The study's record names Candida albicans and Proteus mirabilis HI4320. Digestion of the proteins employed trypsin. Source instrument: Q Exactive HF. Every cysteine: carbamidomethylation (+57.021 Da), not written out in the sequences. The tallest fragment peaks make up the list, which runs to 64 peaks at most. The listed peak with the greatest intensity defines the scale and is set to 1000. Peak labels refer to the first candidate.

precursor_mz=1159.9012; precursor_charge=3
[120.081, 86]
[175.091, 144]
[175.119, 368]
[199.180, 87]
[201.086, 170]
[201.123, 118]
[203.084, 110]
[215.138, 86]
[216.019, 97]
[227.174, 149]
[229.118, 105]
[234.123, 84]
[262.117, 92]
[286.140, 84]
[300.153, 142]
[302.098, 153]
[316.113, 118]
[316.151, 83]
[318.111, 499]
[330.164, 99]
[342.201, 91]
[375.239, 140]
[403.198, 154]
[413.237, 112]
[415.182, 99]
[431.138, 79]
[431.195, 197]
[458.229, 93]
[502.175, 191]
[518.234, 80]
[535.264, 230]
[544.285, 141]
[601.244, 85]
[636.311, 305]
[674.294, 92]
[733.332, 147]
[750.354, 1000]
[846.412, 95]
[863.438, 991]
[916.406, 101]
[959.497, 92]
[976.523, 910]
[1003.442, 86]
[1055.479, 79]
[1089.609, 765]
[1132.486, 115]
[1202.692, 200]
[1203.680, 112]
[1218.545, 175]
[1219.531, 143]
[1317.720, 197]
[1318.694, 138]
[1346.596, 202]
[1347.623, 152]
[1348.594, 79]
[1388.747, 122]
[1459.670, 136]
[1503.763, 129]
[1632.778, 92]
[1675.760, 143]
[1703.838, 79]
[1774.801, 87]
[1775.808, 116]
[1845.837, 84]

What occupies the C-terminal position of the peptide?
Residue: arginine (R).

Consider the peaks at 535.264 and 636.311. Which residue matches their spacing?
For a gap of 101.047, the match is threonine (T), with residue mass 101.048.

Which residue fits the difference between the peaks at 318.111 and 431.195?
For a gap of 113.084, the match is leucine or isoleucine (L/I), with residue mass 113.084.

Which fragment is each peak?
y1 at 175.119 | y3 at 375.239 | y4 at 535.264 | y5 at 636.311 | y6 at 750.354 | y7 at 863.438 | y8 at 976.523 | y9 at 1089.609 | y10 at 1202.692 | y11 at 1317.720 | y12 at 1388.747 | y13 at 1503.763 | y15 at 1703.838 | b2 at 203.084 | b3 at 318.111 | b4 at 431.195 | b5 at 544.285 | b10 at 1055.479 | b11 at 1218.545 | b12 at 1346.596 | b13 at 1459.670 | b15 at 1675.760 | y4-NH3 at 518.234 | y6-NH3 at 733.332 | y7-NH3 at 846.412 | a2 at 175.091 | a4 at 403.198 | internal-LL-CO at 199.180 | internal-AE at 201.086 | internal-SI at 201.123 | internal-LT at 215.138 | internal-LL at 227.174 | internal-DL at 229.118 | internal-DVA at 286.140 | internal-ADL at 300.153 | internal-DAD at 302.098 | internal-AED at 316.113 | internal-TDV at 316.151 | internal-LES at 330.164 | internal-DLL at 342.201 | internal-ADLL at 413.237 | internal-DVAE at 415.182 | internal-EDAD at 431.138

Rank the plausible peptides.
MADLLESTHGYQLTDVAEDADILLLNTCSIR (99%)

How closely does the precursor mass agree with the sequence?
The calculated m/z comes out at 1159.9007, for an error of +0.4 ppm.

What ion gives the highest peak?
Peak at m/z 750.354, assigned y6: the last 6 residues (NTCSIR), charge 1+.

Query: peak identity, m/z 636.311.
The m/z 636.311 peak is y5, meaning the last 5 residues (TCSIR), charge 1+.

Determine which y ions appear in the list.
y1, y3, y4, y5, y6, y7, y8, y9, y10, y11, y12, y13 and y15.